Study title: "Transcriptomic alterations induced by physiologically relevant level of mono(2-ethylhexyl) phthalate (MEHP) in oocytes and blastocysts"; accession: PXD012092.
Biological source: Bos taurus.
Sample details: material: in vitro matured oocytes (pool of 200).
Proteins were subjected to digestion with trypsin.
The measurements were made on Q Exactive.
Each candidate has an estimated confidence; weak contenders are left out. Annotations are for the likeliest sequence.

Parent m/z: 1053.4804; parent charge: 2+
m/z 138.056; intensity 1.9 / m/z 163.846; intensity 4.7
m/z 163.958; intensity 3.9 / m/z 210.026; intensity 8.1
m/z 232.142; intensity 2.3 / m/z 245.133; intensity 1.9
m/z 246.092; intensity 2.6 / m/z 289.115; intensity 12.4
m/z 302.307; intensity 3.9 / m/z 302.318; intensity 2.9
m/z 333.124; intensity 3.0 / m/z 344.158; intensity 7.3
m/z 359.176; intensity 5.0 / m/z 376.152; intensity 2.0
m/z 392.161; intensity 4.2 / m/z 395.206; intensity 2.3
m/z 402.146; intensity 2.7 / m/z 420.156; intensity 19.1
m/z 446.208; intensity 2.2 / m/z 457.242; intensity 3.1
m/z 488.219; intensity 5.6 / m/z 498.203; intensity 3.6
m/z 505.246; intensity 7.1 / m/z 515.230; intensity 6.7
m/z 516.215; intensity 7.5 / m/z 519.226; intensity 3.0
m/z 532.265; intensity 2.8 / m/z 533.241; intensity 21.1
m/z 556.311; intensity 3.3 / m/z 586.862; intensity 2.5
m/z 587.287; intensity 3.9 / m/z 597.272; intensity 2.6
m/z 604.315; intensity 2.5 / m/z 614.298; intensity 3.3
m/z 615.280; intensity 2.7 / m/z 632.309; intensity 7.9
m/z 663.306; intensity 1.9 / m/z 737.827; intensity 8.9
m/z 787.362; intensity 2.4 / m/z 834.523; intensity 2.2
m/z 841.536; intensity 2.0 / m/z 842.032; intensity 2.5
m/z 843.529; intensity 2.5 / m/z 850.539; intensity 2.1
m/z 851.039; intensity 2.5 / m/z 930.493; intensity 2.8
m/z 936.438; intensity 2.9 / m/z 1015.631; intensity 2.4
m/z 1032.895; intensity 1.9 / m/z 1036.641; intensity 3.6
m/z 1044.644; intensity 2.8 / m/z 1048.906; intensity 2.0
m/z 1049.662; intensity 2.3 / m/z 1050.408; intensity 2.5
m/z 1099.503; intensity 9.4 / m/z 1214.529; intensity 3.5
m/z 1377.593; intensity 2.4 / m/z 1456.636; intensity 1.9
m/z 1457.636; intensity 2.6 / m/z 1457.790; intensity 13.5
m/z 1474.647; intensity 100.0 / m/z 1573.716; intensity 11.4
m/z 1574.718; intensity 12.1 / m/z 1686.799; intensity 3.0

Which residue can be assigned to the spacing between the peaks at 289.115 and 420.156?
It works out to 131.041, which fits methionine (M) (residue mass 131.040).

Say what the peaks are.
232.142  y2
395.206  y3
532.265  y4
663.306  y5
936.438  y8
1099.503  y9
1214.529  y10
1377.593  y11
1474.647  y12
737.827  y12^2
1573.716  y13
787.362  y13^2
1686.799  y14
289.115  b3
420.156  b4
533.241  b5
632.309  b6
1456.636  y12-H2O
402.146  b4-H2O
515.230  b5-H2O
516.215  b5-NH3
614.298  b6-H2O
615.280  b6-NH3
392.161  a4
505.246  a5
604.315  a6
245.133  ML internal
246.092  NM internal
333.124  SNM internal
359.176  NML internal
376.152  PYD internal
446.208  SNML internal
1457.636  y12-H2O M+1
1574.718  y13 M+1

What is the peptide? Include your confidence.
SSNMLVPYDYSSVMHYGR, 99%

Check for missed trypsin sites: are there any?
None present.